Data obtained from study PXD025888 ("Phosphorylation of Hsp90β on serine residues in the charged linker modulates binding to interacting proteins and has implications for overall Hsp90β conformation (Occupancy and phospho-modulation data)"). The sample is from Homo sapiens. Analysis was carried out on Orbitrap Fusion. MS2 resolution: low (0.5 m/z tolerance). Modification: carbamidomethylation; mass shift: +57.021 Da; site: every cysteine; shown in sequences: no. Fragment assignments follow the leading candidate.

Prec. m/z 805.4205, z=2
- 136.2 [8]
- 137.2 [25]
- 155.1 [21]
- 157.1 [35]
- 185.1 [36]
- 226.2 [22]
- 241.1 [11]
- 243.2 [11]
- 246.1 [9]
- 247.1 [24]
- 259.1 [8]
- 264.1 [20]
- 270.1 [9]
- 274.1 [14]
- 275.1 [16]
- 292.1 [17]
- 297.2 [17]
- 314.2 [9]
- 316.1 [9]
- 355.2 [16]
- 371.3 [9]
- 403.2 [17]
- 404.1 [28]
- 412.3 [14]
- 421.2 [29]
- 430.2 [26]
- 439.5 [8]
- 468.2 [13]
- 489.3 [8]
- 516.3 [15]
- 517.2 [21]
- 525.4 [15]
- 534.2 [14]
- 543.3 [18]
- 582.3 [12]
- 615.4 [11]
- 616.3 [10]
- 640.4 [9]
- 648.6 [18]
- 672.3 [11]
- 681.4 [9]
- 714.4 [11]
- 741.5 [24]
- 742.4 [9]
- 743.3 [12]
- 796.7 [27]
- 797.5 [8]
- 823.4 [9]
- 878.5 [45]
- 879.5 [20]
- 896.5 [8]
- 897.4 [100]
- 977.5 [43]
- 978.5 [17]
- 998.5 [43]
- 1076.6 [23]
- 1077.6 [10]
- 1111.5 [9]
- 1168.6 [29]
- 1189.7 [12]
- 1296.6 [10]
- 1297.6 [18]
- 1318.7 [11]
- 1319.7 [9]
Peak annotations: 155.1 is y1+, 226.2 is y2+, 297.2 is y3+, 412.3 is y4+, 525.4 is y5+, 640.4 is y6+, 371.3 is y7++, 878.5 is y8+, 977.5 is y9+, 489.3 is y9++, 1076.6 is y10+, 1189.7 is y11+, 1318.7 is y12+, 292.1 is b2+, 421.2 is b3+, 534.2 is b4+, 137.2 is y1-H2O+, 274.1 is b2-H2O+, 275.1 is b2-NH3+, 403.2 is b3-H2O+, 404.1 is b3-NH3+, 516.3 is b4-H2O+, 517.2 is b4-NH3+, 615.4 is b5-H2O+, 714.4 is b6-H2O+, 1296.6 is b11-NH3+, 264.1 is a2+, 741.5 is y7+ or y13++, 796.7 is parent-H2O++, 136.2 is imm Y, 879.5 is y8+ M+1, 978.5 is y9+ M+1, 1077.6 is y10+ M+1, 1319.7 is y12+ M+1
Rank 1: QYELVVHTDIDAAK[Label:13C(6)15N(2)]
Confidence: very strong, 99%
Competing matches: none close
Mods: a heavy SILAC label on K14 | Elemental formula: C65[13C]6H112N16[15N]2O24 | Mass error: +1.6 ppm | Matched intensity: 53% | Bond coverage: 12 of 13 | Protein: NADPH--cytochrome P450 reductase (POR, P16435) | Residues: 244-257 | Neutral mass: 1608.826 Da | Order not shown by the fragments: Q1-Y2